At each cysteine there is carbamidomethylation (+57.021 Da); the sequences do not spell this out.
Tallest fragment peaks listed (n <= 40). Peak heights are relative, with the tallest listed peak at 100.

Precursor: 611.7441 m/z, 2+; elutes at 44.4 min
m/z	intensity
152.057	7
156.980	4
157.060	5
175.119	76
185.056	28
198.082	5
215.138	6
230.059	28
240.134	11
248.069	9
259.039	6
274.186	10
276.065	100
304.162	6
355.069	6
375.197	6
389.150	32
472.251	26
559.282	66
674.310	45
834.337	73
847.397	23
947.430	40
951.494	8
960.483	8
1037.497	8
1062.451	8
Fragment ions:
- 175.119: y1
- 248.069: a2
- 276.065: b2
- 304.162: y2
- 375.197: y3
- 389.150: b3
- 472.251: y4
- 559.282: y5
- 674.310: y6
- 834.337: y7
- 947.430: y8
- 1062.451: y9
Likeliest peptide: CDLCDSPAER, probability 99%
Molecular formula: C46H75N15O20S2
Explained intensity: 75%
Cleavages seen: 9 of 9
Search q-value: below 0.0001
Protein: DNA helicase RecQ (recQ, Q5LWQ8)
Protein positions: 391-400
Taxon: Ruegeria pomeroyi

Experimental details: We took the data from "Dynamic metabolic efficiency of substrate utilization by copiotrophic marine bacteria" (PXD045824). Organisms in this study: Alteromonas macleodii and Ruegeria pomeroyi DSS-3. Experimental condition: strain: DSS-3; material: cells; medium: acetate. The enzyme used for digestion was trypsin. Instrument: Orbitrap Fusion.